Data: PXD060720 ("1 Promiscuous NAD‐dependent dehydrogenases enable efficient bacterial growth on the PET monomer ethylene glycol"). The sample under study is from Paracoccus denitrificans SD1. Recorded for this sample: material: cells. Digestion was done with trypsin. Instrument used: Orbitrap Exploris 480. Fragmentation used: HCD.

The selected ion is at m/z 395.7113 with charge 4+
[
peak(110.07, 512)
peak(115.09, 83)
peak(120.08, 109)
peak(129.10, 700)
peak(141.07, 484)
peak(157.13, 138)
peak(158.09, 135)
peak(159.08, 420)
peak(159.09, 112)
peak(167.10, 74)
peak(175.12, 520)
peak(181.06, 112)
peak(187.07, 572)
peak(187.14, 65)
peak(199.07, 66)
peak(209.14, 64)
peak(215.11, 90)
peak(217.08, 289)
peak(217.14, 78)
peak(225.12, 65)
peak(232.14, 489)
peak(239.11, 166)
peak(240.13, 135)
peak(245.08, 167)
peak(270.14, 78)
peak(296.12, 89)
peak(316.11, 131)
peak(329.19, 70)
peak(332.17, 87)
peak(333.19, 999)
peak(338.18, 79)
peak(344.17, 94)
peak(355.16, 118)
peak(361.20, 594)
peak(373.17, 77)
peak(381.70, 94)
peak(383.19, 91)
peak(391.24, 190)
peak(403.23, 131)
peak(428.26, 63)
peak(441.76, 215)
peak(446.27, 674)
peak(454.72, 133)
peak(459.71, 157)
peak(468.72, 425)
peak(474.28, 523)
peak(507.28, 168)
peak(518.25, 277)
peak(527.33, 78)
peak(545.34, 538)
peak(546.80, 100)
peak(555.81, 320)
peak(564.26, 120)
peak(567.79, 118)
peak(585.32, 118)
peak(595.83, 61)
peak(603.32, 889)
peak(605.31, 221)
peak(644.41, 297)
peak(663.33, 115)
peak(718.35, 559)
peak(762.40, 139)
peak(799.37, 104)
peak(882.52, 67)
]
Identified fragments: [(175.12, "y1"), (232.14, "y2"), (333.19, "y3"), (167.10, "y3^2+"), (446.27, "y4"), (545.34, "y5"), (644.41, "y6"), (391.24, "y7^2+"), (882.52, "y8"), (441.76, "y8^2+"), (507.28, "y9^2+"), (555.81, "y10^2+"), (403.23, "y11^3+"), (245.08, "b2"), (373.17, "b3"), (799.37, "b7"), (468.72, "b8^2+"), (518.25, "b9^2+"), (567.79, "b10^2+"), (158.09, "y1-NH3"), (215.11, "y2-NH3"), (428.26, "y4-H2O"), (527.33, "y5-H2O"), (546.80, "y10-H2O^2+"), (355.16, "b3-H2O"), (459.71, "b8-H2O^2+"), (217.08, "a2"), (141.07, "TG-H2O internal"), (159.08, "TG internal"), (239.11, "TH internal"), (338.18, "THV internal"), (564.26, "PPMTH internal"), (663.33, "PPMTHV internal"), (110.07, "imm H")]
First choice: DEKPPMTHVVLTGR
Reliability: secure
Close rivals: none close
Modifications: none | Chemical formula: C68H114N20O21S | Calculated monoisotopic mass: 1578.8188 Da | Bonds covered: 12 of 13 | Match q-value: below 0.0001 | Source protein: Corrinoid adenosyltransferase (Pden_2529, A1B522) | Location: 155-168 | Residues the ladder does not order: D1-E2